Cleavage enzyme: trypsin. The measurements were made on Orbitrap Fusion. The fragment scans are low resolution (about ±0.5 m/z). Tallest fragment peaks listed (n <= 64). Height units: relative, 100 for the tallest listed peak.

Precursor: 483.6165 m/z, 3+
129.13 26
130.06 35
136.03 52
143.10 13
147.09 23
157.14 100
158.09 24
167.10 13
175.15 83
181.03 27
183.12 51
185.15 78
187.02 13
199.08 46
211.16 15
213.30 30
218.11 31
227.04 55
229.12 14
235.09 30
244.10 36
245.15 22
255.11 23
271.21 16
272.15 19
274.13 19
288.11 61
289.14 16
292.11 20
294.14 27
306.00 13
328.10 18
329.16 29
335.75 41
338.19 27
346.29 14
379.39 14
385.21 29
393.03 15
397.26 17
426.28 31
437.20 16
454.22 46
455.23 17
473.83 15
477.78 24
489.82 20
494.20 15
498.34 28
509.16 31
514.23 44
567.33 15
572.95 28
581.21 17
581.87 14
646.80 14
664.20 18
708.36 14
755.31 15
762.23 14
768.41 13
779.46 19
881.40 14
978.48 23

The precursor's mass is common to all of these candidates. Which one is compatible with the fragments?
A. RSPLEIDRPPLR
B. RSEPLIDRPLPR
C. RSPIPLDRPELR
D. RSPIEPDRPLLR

Answer: C (RSPIPLDRPELR).

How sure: 99%
Ions assigned:
ion	m/z
y1+	175.15
y2+	288.11
y4+	514.23
y5++	335.75
y6++	393.03
y8++	498.34
y11++	646.80
b2+	244.10
b4+	454.22
b7+	779.46
b10++	581.21
y1-H2O+	157.14
y7-NH3+	881.40
y8-NH3+	978.48
b2-NH3+	227.04
b4-NH3+	437.20
a1+	129.13
p-H2O+++	477.78
b4+ isotope	455.23